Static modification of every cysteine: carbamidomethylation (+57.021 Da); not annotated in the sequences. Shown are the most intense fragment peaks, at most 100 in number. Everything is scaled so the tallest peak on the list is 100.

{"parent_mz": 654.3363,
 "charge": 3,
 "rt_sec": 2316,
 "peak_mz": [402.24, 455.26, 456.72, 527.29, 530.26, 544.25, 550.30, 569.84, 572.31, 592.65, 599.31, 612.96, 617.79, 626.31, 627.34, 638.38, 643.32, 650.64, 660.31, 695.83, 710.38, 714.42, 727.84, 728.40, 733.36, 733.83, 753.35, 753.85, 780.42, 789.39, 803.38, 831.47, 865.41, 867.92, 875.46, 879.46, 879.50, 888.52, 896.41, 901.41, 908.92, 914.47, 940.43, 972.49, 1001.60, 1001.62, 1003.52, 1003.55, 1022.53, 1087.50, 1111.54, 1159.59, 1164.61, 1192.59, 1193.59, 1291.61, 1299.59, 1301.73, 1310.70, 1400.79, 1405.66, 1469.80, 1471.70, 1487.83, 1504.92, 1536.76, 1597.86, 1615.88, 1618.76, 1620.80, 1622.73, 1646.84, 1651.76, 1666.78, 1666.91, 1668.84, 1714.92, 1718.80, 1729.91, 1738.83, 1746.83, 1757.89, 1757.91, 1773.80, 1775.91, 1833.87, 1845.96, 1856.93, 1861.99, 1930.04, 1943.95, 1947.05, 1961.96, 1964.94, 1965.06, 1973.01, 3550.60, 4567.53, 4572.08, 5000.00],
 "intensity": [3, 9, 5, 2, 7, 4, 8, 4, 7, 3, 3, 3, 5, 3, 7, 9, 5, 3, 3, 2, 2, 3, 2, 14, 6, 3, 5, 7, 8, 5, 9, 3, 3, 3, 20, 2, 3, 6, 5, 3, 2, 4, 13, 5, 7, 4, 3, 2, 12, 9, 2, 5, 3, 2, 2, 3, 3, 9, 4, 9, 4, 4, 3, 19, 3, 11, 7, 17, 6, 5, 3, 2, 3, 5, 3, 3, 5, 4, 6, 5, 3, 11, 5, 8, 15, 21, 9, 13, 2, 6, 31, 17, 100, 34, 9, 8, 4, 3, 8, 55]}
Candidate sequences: {"NACQSVYHLHIHVLGGR": "probable, 90%"}
PTMs: only the fixed ones
Matched intensity: 15%
Bond coverage: 10 of 16
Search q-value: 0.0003
Order not fixed by the main ion series: N1-A2, H10-I11, H12-V13, L14-R17
Fragment assignments: 402.24 is y4, 569.84 is y10++, 638.38 is y6, 879.46 is y15-H2O++, 888.52 is y8, 1001.60 is y9, 1301.73 is y11, 1400.79 is y12, 1469.80 is y13-H2O, 1487.83 is y13, 1597.86 is y14-H2O, 1615.88 is y14, 1757.91 is y15-H2O, 1775.91 is y15

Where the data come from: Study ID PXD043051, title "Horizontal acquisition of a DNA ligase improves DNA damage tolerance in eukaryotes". The biological material was derived from Adineta vaga. Conditions of this sample: material: whole animal soluble protein extract. enzyme=trypsin. Recorded on timsTOF Pro.